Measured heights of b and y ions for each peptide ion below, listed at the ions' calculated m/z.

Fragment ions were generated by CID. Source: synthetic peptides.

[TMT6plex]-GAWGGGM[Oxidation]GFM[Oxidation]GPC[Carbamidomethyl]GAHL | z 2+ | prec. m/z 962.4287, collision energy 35
358.229 111 b2
544.308 333 b3
601.330 111 b4
654.303 222 y6
658.351 111 b5
711.324 333 y7
715.372 333 b6
858.360 333 y8
862.408 333 b7
896.881 999 b16²⁺
919.429 333 b8
1062.450 111 y10
1066.498 333 b9
1213.533 333 b10
1270.555 111 b11
1527.638 111 b13
1566.629 111 y15
1655.697 222 b15

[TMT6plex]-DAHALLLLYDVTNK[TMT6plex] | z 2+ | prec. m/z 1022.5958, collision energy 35
345.197 180 b1
376.276 150 y1
416.234 180 b2
482.295 20 b7²⁺
490.319 160 y2
553.293 400 b3
591.366 280 y3
597.850 30 y8²⁺
620.369 30 b9²⁺
624.330 629 b4
677.882 10 b10²⁺
690.435 659 y4
710.934 80 y10²⁺
727.416 10 b11²⁺
737.414 759 b5
746.453 10 y11²⁺
777.940 20 b12²⁺
805.462 440 y5
814.982 20 y12²⁺
834.962 20 b13²⁺
850.498 939 b6
963.582 839 b7
968.525 999 y6
1076.667 529 b8
1081.609 819 y7
1194.693 799 y8
1239.730 190 b9
1307.777 539 y9
1354.757 400 b10
1420.861 420 y10
1453.825 120 b11
1491.898 270 y11
1554.873 40 b12
1628.957 100 y12
1668.916 70 b13
1699.994 130 y13

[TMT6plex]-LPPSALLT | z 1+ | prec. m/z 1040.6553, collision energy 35
343.254 50 b1
440.307 10 b2
601.356 20 y6
624.392 30 b4
695.429 100 b5
698.408 999 y7
808.513 240 b6
921.597 390 b7

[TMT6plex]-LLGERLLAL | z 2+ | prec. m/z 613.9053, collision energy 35
203.139 50 y2
316.223 40 y3
343.254 470 b1
386.240 80 y7²⁺
399.755 579 b5²⁺
429.307 10 y4
442.782 90 y8²⁺
456.338 569 b2
512.839 529 b7²⁺
513.360 400 b3
548.358 999 b8²⁺
585.408 380 y5
642.402 390 b4
714.451 50 y6
771.472 529 y7
798.503 40 b5
884.556 849 y8
911.588 30 b6
1024.672 60 b7
1095.709 30 b8

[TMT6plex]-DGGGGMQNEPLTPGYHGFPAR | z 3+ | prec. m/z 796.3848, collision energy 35
274.153 27 y5²⁺
343.209 137 y3
345.197 178 b1
402.219 14 b2
424.214 14 y7²⁺
452.725 27 y8²⁺
459.240 41 b3
490.277 27 y4
501.251 410 y9²⁺
516.262 68 b4
547.299 219 y5
551.775 178 y10²⁺
573.283 192 b5
608.317 55 y11²⁺
656.844 438 y12²⁺
684.358 164 y6
704.323 260 b6
721.365 110 y13²⁺
778.386 274 y14²⁺
832.382 356 b7
842.416 55 y15²⁺
847.421 82 y7
904.442 150 y8
920.928 150 b16²⁺
936.446 55 y17²⁺
946.425 274 b8
949.439 110 b17²⁺
993.468 68 y19²⁺
1001.495 999 y9
1021.979 164 y20²⁺
1022.973 274 b18²⁺
1071.499 68 b19²⁺
1075.468 821 b9
1102.543 164 y10
1107.018 192 b20²⁺
1172.520 27 b10
1215.627 41 y11
1285.604 68 b11
1312.680 274 y12
1386.652 82 b12
1441.722 14 y13

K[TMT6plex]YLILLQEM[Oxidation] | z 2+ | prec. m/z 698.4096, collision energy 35
295.096 160 y2
374.252 20 b4²⁺
423.154 240 y3
430.794 80 b5²⁺
487.336 110 b6²⁺
521.328 60 b2
536.238 340 y4
551.365 80 b7²⁺
615.887 999 b8²⁺
634.413 200 b3
649.323 350 y5
747.497 490 b4
762.407 70 y6
860.581 589 b5
875.491 40 y7
973.665 699 b6
1101.723 509 b7
1230.766 70 b8

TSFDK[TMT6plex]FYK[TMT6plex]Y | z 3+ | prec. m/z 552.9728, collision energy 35
182.081 30 y1
189.087 50 b2
336.155 10 b3
351.705 30 y3²⁺
404.724 192 b5²⁺
425.239 101 y4²⁺
451.182 121 b4
478.258 545 b6²⁺
539.339 999 y2
559.790 61 b7²⁺
603.868 131 y5²⁺
661.381 383 y6²⁺
702.402 948 y3
734.916 403 y7²⁺
738.419 101 b8²⁺
778.432 40 y8²⁺
808.440 61 b5
849.471 353 y4
955.509 20 b6

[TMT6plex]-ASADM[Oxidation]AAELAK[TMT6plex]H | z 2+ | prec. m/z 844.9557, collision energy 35
513.335 71 y2
574.303 428 b4
584.372 71 y3
697.456 143 y4
721.339 71 b5
767.421 999 b11²⁺
826.498 143 y5
897.536 71 y6
992.456 143 b8
1115.608 214 y8

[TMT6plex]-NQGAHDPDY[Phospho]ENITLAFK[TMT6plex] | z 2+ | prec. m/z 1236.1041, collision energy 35
376.276 80 y1
472.272 50 b2
523.344 100 y2
529.293 50 b3
594.381 120 y3
600.330 80 b4
704.360 10 y9²⁺
707.465 60 y4
718.788 10 b10²⁺
737.389 130 b5
761.873 20 y10²⁺
775.809 20 b11²⁺
808.513 120 y5
810.400 10 y11²⁺
832.351 40 b12²⁺
852.416 999 b6
867.913 20 y12²⁺
921.597 60 y6
936.443 20 y13²⁺
939.417 20 b14²⁺
949.469 40 b7
971.961 20 y14²⁺
974.936 40 b15²⁺
1000.472 20 y15²⁺
1035.640 100 y7
1048.470 40 b16²⁺
1064.496 220 b8
1164.683 120 y8
1307.526 30 b9
1407.712 210 y9
1436.568 50 b10
1522.739 130 y10
1550.611 20 b11
1619.792 689 y11
1663.695 50 b12
1734.819 70 y12
1871.878 30 y13
1877.827 20 b14
1942.915 20 y14
1948.864 40 b15
1999.936 20 y15

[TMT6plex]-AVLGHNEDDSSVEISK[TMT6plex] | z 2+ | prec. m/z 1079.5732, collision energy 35
301.207 20 b1
376.276 120 y1
400.276 230 b2
463.308 290 y2
513.360 320 b3
533.280 10 b8²⁺
570.381 230 b4
576.392 340 y3
590.793 30 b9²⁺
604.814 80 y9²⁺
669.335 40 y10²⁺
677.825 20 b11²⁺
705.434 320 y4
707.440 220 b5
726.357 20 y11²⁺
791.881 50 b13²⁺
794.886 50 y12²⁺
804.503 100 y5
821.483 180 b6
823.397 60 y13²⁺
848.423 10 b14²⁺
879.939 50 y14²⁺
891.535 130 y6
929.473 120 y15²⁺
950.526 160 b7
978.567 999 y7
1065.553 370 b8
1093.594 430 y8
1180.580 749 b9
1208.621 210 y9
1267.612 30 b10
1337.663 180 y10
1354.644 20 b11
1451.706 290 y11
1453.712 90 b12
1582.755 200 b13
1588.765 150 y12
1645.787 240 y13
1695.839 170 b14
1758.871 130 y14
1782.871 50 b15
1857.939 40 y15

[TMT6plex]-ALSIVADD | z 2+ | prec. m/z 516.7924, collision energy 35
249.072 444 y2
301.207 19 b1
320.109 500 y3
414.291 37 b2
419.177 296 y4
501.323 278 b3
532.261 19 y5
614.407 648 b4
619.293 19 y6
713.476 999 b5
784.513 925 b6
899.540 259 b7

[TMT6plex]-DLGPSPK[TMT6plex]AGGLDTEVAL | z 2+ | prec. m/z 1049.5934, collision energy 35
345.197 100 b1
458.281 90 b2
515.303 50 b3
612.871 40 b8²⁺
647.325 20 y6
669.893 80 b10²⁺
699.387 100 b5
700.403 30 y12²⁺
726.435 10 b11²⁺
783.948 999 b12²⁺
792.446 20 y14²⁺
820.956 30 y15²⁺
834.472 80 b13²⁺
877.498 60 y16²⁺
898.993 969 b14²⁺
945.489 10 y10
948.528 859 b15²⁺
984.046 789 b16²⁺
1153.698 60 b7
1224.735 60 b8
1281.757 10 b9
1302.747 10 y11
1399.799 80 y12
1583.884 20 y14
1640.906 30 y15
1753.990 40 y16